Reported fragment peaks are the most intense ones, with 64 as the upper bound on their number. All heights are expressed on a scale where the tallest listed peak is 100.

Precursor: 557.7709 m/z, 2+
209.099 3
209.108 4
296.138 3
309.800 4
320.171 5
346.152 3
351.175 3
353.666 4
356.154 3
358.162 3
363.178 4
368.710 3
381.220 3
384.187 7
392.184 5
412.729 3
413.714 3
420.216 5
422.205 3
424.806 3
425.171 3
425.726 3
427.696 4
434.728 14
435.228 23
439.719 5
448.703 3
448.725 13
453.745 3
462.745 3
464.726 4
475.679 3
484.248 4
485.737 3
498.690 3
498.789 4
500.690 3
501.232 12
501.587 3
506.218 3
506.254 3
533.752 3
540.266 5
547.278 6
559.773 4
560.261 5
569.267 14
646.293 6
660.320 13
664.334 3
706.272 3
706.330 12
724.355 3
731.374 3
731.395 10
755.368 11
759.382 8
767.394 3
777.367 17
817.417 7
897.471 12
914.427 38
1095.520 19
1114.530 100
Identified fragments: 356.154 = y3, 569.267 = y6, 706.330 = y7, 353.666 = y7++, 777.367 = y8, 914.427 = y9, 501.232 = y10++, 660.320 = b7, 759.382 = b8, 448.725 = b9++, 484.248 = b10++, 448.703 = y9-H2O++, 320.171 = b3-H2O, 439.719 = b9-H2O++, 731.395 = a8, 1114.530 = p, 351.175 = internal HGGV
Suggested sequence: LSHAHGGVHAE [99%]
Formula: C47H71N17O15; Theoretical neutral mass: 1113.5316 Da; Mass error: -3.9 ppm; Matched intensity: 53%; Backbone bonds with an ion: 9 of 10; Protein: dTDP-4-dehydrorhamnose reductase (CCNA_01198, A0A0H3C6R2); Protein positions: 235-245; Precursor neutral mass: 1113.527 Da; Peptide ends: one end was not made by the enzyme; Order not fixed by the main ion series: none

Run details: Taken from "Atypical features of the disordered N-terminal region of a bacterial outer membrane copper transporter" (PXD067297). Derived from Caulobacter vibrioides NA1000. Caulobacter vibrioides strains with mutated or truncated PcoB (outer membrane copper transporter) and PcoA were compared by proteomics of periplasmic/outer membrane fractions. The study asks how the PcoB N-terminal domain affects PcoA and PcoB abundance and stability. Experimental condition: strain: NA1000; medium: PYE. Digested with trypsin. The peptides were measured on timsTOF Pro.